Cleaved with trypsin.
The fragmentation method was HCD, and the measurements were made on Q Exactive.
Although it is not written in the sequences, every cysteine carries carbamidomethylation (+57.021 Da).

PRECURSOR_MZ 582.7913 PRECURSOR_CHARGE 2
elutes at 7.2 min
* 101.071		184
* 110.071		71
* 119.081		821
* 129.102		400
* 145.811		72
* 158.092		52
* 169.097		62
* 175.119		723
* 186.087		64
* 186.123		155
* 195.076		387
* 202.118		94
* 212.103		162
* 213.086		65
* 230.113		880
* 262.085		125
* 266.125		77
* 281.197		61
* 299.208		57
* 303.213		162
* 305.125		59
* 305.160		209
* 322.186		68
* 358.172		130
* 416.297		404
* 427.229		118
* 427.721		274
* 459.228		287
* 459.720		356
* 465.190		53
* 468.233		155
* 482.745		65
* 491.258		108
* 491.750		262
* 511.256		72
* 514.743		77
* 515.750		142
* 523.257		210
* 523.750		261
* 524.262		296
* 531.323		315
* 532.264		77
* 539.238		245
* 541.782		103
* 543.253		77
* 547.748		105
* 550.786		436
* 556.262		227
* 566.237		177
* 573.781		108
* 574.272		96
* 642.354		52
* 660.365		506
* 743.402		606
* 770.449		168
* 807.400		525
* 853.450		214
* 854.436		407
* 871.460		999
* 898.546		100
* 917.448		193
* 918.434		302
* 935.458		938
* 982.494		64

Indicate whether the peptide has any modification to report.
Yes, the peptide is modified: oxidation on M4.

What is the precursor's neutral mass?
From (m/z − 1.00728) × 2 we get 1163.568 Da.

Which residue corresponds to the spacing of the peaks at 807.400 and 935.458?
Difference 128.058, in line with glutamine (Q) (residue mass 128.059).

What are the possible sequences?
#1 TQQM[+15.9949]EDLKR, strong, 90%

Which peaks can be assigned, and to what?
imm. Q (101.071), y1-NH3 (158.092), y1 (175.119), a2 (202.118), b2-H2O (212.103), b2-NH3 (213.086), b2 (230.113), y2 (303.213), b3 (358.172), y3 (416.297), y7-H2O^2+ (459.228), y7-NH3^2+ (459.720), y7^2+ (468.233), y8-H2O^2+ (523.257), y8-NH3^2+ (523.750), y4 (531.323), y8^2+ (532.264), p-CH4SO^2+ (550.786), p-H2O^2+ (573.781), p-NH3^2+ (574.272), y5-H2O (642.354), y5 (660.365), y6-CH4SO (743.402), y6 (807.400), y7-CH4SO (871.460), y7-H2O (917.448), y7-NH3 (918.434), y7 (935.458)

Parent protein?
Myosin-6 (MYH6, P13533), residues 1311 to 1319.

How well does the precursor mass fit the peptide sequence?
+6.5 ppm, based on a calculated m/z of 582.7875.

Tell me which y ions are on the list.
y1, y2, y3, y4, y5, y6, y7 and y8.

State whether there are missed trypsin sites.
Uncut after K8; total 1.